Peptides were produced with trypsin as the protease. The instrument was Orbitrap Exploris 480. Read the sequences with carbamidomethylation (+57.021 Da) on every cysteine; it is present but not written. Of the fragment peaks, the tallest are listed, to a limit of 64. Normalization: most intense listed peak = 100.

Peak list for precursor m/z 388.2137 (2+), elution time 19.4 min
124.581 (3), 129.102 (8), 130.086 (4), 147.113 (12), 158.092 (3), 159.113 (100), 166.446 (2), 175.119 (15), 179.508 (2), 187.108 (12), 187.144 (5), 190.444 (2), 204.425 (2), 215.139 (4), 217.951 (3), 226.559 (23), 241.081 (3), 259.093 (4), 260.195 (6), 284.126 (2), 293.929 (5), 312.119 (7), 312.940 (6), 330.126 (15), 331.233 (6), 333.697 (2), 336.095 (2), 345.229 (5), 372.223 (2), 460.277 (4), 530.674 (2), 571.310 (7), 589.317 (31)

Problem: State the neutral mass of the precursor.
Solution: 774.413 Da. Working: subtract the proton mass 1.00728 from the m/z, then multiply by 2.

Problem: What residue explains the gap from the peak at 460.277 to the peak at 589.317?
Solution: The residue matching the gap of 129.040 is glutamate (E), residue mass 129.043.

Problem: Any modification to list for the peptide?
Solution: No, none to report.

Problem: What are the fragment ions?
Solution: 147.113 = y1, 260.195 = y2, 331.233 = y3, 460.277 = y4, 589.317 = y5, 187.108 = b2, 129.102 = y1-18, 130.086 = y1-17, 571.310 = y5-18, 159.113 = a2, 241.081 = internal EE-18, 259.093 = internal EE, 312.119 = internal EEA-18, 330.126 = internal EEA

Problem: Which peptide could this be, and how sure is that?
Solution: SVEEAIK (prob. 0.99)

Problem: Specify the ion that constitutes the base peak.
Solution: The ion a2 gives the peak at m/z 159.113; it corresponds to the first 2 residues (SV), charge 1+, minus CO.

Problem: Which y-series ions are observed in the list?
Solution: y1, y2, y3, y4 and y5.

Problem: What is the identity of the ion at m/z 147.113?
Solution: Peak at m/z 147.113, assigned y1: the last residue (K), charge 1+.